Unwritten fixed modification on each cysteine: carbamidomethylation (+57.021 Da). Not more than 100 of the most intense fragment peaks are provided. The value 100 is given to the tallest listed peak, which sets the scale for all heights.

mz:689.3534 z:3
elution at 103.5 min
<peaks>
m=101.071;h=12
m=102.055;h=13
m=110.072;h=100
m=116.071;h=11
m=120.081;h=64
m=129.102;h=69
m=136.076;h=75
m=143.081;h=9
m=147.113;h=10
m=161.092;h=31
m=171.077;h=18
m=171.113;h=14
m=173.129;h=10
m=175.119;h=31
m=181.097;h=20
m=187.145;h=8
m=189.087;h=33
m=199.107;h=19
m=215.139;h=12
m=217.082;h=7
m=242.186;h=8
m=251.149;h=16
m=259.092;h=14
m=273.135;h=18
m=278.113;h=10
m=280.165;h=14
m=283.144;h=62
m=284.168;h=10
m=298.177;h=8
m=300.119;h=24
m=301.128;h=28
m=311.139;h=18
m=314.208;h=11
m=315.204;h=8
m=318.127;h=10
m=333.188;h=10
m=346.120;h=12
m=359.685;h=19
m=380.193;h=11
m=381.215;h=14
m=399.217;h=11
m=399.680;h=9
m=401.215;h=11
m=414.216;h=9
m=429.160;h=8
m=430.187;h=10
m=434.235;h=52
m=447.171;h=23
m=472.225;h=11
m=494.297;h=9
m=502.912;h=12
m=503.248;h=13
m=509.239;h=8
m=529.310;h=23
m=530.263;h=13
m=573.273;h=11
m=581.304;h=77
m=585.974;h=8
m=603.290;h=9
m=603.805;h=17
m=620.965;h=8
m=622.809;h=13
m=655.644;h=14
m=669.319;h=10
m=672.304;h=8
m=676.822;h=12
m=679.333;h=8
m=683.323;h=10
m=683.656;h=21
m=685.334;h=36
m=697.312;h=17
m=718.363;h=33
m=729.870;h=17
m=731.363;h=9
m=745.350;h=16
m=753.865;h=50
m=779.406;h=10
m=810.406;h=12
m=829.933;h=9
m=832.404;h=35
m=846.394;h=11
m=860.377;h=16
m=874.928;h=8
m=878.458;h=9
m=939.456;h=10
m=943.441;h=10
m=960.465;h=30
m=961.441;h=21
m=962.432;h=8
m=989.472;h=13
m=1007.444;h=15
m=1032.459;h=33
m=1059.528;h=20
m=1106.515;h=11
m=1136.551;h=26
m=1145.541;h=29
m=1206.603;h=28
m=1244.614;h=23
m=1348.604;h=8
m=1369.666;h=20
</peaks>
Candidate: FYPTVTIVIADDSDKPER - firm, 99%
Mods: none
Theoretical neutral mass: 2065.0368 Da
Share of listed intensity explained: 28%
Bond coverage: 12 of 17
Taxon: Mus musculus
Precursor neutral mass: 2065.038 Da
Peak identities:
- 102.055: Imm-E
- 120.081: Imm-F
- 136.076: Imm-Y
- 175.119: y1
- 280.165: internal PTV-18
- 283.144: a2
- 298.177: internal PTV
- 311.139: b2
- 314.208: internal VTI
- 380.193: a3
- 401.215: y3
- 509.239: b4
- 529.310: y4
- 573.273: y10^2
- 585.974: y16^3
- 622.809: y11^2
- 729.870: y13^2
- 731.363: y6
- 779.406: y14^2
- 829.933: y15^2
- 846.394: y7
- 878.458: y16^2
- 1032.459: y9
- 1145.541: y10
- 1244.614: y11

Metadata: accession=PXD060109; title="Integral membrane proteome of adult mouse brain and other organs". Sample origin: Mus musculus. The protease used was trypsin.